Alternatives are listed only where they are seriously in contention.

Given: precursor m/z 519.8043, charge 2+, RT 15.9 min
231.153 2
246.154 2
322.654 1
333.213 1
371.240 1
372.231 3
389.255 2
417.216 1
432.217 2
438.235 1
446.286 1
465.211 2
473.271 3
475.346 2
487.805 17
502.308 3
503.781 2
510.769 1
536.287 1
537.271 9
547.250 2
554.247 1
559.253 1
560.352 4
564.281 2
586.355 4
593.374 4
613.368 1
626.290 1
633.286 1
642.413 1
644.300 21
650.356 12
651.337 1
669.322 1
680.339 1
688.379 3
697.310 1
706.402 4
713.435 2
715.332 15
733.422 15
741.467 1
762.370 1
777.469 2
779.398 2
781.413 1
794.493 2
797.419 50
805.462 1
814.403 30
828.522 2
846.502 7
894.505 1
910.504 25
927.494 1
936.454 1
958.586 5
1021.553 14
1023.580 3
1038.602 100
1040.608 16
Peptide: KLFIGM(+15.99)VSK [99%]
Mods: oxidation on M6; Bond coverage: 6 of 8; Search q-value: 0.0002; Protein: CUGBP Elav-like family member 2 (CELF2, O95319); Residues: 133-141; Organism: Homo sapiens; Precursor neutral mass: 1037.594 Da
Fragment assignments:
231.153 2 "?"
246.154 2 "?"
322.654 1 "?"
333.213 1 "y3"
371.240 1 "b3-H2O"
372.231 3 "b3-NH3"
389.255 2 "b3"
417.216 1 "int(IGM(+15.99)V)"
432.217 2 "?"
438.235 1 "b8-NH3(2+)"
446.286 1 "?"
465.211 2 "?"
473.271 3 "y5-CH4SO"
475.346 2 "?"
487.805 17 "parent-CH4SO(2+)"
502.308 3 "?"
503.781 2 "?"
510.769 1 "?"
536.287 1 "?"
537.271 9 "y5"
547.250 2 "?"
554.247 1 "?"
559.253 1 "?"
560.352 4 "?"
564.281 2 "?"
586.355 4 "y6-CH4SO"
593.374 4 "?"
613.368 1 "?"
626.290 1 "?"
633.286 1 "?"
642.413 1 "?"
644.300 21 "?"
650.356 12 "y6"
651.337 1 "?"
669.322 1 "?"
680.339 1 "?"
688.379 3 "b6-H2O"
697.310 1 "?"
706.402 4 "b6"
713.435 2 "?"
715.332 15 "?"
733.422 15 "y7-CH4SO"
741.467 1 "b7-CH4SO"
762.370 1 "?"
777.469 2 "a7"
779.398 2 "y7-H2O"
781.413 1 "?"
794.493 2 "?"
797.419 50 "y7"
805.462 1 "b7"
814.403 30 "?"
828.522 2 "?"
846.502 7 "?"
894.505 1 "?"
910.504 25 "y8"
927.494 1 "?"
936.454 1 "?"
958.586 5 "?"
1021.553 14 "?"
1023.580 3 "?"
1038.602 100 "parent"
1040.608 16 "?"
Another precursor seems to contribute: LIVAPDADAR/2 at m/z 520.79, with 246.154 (y2), 432.217 (y4), 547.250 (y5), 644.300 (y6), 715.332 (y7), 814.403 (y8), 927.494 (y9)

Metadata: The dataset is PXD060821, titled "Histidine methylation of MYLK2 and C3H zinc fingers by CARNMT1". Species in the dataset: Caenorhabditis elegans and Homo sapiens. The sample: strain: Flp-In T-REx 293 (HEK293-derived). Enzyme used for proteolysis: trypsin. Data were collected on timsTOF Pro.